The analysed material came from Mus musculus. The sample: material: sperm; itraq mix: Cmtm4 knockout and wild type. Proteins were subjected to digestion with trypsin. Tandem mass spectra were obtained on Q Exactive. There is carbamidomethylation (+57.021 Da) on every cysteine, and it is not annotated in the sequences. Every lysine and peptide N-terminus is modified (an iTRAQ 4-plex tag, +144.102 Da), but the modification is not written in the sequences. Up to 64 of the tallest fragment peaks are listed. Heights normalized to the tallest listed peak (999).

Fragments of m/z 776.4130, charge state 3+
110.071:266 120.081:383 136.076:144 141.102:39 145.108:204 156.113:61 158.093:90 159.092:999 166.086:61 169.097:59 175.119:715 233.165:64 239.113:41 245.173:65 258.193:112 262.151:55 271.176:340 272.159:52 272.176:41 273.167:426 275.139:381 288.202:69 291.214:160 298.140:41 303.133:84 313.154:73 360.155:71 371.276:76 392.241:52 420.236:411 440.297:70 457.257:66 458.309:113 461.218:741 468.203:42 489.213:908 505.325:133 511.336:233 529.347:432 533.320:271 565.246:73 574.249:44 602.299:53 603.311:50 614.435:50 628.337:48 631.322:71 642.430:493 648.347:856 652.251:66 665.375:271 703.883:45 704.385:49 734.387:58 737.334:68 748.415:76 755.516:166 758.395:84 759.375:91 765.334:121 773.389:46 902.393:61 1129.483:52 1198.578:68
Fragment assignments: y1 at 166.086; y2 at 313.154; b1 at 258.193; b2 at 371.276; b3 at 458.309; b4 at 529.347; b5 at 642.430; b6 at 755.516; b12++ at 703.883; b3-H2O at 440.297; b4-H2O at 511.336; a5 at 614.435; internal LSA at 272.159; internal PAE at 298.140; internal HCGI at 468.203; internal PAEHCG at 652.251; immonium H at 110.071; immonium F at 120.081; tag ion at 145.108; b12++ 13C at 704.385
Proposed peptides:
#1 LLSALLPAEHCGIHTGSLFF | highly likely
Molecular formula: C105[13C]3H167N26[15N]O28S | Explained intensity: 26% | Protein match: Serine (or cysteine) peptidase inhibitor, clade A (alpha-1 antiproteinase, antitrypsin), member 16 (Serpina16, D3Z660) | Protein positions: 116-135 | Protein's organism: Mus musculus | Measured neutral mass: 2326.217 Da | Termini: one end was not made by the enzyme | Order not shown by the fragments: P7-G12, I13-L18